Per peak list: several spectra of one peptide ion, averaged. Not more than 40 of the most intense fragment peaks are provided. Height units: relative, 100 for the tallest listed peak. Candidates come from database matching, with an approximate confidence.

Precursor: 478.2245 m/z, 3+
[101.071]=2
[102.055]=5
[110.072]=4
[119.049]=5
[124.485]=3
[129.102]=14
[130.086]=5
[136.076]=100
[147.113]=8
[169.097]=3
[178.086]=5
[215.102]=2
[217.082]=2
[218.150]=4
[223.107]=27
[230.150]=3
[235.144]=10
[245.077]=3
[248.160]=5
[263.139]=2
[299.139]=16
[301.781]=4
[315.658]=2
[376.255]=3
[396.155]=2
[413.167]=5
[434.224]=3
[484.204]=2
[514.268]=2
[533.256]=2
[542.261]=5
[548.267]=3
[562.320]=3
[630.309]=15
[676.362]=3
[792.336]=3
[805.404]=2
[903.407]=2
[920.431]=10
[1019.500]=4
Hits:
- KYSYVDENGETK - 99%
Monoisotopic mass: 1431.6518 Da
Matched intensity: 58%
Taxon: Escherichia coli
Order not fixed by the main ion series: K1-Y4, D6-E7, G9-E10
Fragment assignments: {"102.06": "Imm-E", "129.10": "y1-H2O", "130.09": "y1-NH3", "136.08": "Imm-Y", "147.11": "y1", "215.10": "int. VD", "217.08": "int. DE-CO", "230.15": "y2-H2O", "235.14": "int. YV-CO", "245.08": "int. DE", "248.16": "y2", "263.14": "int. YV", "434.22": "y4", "514.27": "a4", "542.26": "b4", "548.27": "y5", "792.34": "y7"}

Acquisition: The sample was obtained from Escherichia coli. How were the ions fragmented? By HCD.